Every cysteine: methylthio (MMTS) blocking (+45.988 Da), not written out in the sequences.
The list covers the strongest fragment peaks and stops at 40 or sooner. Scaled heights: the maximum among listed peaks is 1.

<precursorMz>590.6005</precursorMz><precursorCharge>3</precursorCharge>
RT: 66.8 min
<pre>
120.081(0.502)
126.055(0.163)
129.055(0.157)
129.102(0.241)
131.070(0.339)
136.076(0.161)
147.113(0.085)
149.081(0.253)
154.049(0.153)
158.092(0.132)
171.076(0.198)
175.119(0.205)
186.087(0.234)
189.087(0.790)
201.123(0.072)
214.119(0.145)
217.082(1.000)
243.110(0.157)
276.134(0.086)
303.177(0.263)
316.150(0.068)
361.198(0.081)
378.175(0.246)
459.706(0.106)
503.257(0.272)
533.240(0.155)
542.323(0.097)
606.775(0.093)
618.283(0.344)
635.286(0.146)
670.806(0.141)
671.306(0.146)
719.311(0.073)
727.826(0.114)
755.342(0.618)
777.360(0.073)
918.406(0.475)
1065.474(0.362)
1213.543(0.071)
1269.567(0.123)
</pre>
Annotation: 175.119 [y1]; 303.177 [y2]; 503.257 [y4]; 618.283 [y5]; 755.342 [y6]; 378.175 [y6++]; 918.406 [y7]; 459.706 [y7++]; 1065.474 [y8]; 533.240 [y8++]; 606.775 [y9++]; 1269.567 [y10]; 635.286 [y10++]; 670.806 [y11++]; 727.826 [y12++]; 777.360 [y13++]; 217.082 [b2]; 316.150 [b3]; 158.092 [y1-NH3]; 719.311 [y12-NH3++]; 189.087 [a2]; 186.087 [internal NA]; 214.119 [internal VN]; 243.110 [internal NAG]; 276.134 [internal AGF]; 120.081 [Imm-F]; 136.076 [Imm-Y]; 671.306 [y11++ isotope]
Call: SEVNAGFFYHDAEQR [firm, 99%]
Molecular formula: C78H108N22O26; Precursor mass error: -0.5 ppm; Cleavages seen: 12 of 14; Measured neutral mass: 1768.780 Da; Order not shown by the fragments: S1-E2, A12-E13

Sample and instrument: Sample species: Marchantia polymorpha. Cleaved with trypsin. Instrument: Orbitrap Exploris 480, HCD.